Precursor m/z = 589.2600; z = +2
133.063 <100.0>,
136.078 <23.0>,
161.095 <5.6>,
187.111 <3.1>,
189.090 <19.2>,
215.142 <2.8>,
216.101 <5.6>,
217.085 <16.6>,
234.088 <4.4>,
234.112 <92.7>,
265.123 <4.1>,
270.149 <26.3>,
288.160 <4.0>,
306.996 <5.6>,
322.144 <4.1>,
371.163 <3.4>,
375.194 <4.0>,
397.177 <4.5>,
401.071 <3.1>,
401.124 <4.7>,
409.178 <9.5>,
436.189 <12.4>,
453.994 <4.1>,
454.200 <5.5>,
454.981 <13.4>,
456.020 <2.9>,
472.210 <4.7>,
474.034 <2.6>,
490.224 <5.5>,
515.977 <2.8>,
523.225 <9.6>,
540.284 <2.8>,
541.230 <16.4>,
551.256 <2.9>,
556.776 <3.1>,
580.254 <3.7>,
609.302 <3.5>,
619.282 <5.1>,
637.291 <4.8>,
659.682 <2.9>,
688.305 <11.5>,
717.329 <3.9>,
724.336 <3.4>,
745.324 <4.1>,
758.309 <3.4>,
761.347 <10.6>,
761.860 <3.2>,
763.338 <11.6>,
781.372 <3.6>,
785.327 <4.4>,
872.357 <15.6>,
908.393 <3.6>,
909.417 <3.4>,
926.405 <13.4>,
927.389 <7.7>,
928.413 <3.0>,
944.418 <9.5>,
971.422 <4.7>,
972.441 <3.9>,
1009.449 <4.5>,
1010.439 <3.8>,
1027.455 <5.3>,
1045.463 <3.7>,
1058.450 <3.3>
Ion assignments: imm. Y at 136.08, y2-H2O at 216.10, y2-NH3 at 217.09, y2 at 234.11, int SFS at 322.14, y3 at 397.18, y4-H2O at 436.19, y4 at 454.20, b4-H2O at 472.21, b4 at 490.22, y5-H2O at 523.23, y5 at 541.23, prec-H2O^2 at 580.25, b5-H2O at 619.28, b5 at 637.29, y6 at 688.31, b6 at 724.34, y7-NH3 at 758.31, b7-H2O at 763.34, b7 at 781.37, b8-H2O at 926.41, b8 at 944.42
Possible identities:
* [Carbamyl]-YVPSFSGYSQ 98%
Modifications: carbamylation on the N-terminus; Elemental formula: C54H72N12O18; Calculated mass: 1176.5088 Da; Precursor error: -2.8 ppm; Backbone bonds with an ion: 5 of 9; Species: Homo sapiens; Neutral mass: 1176.505 Da

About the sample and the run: Material from Homo sapiens was analysed. Fragmentation = HCD.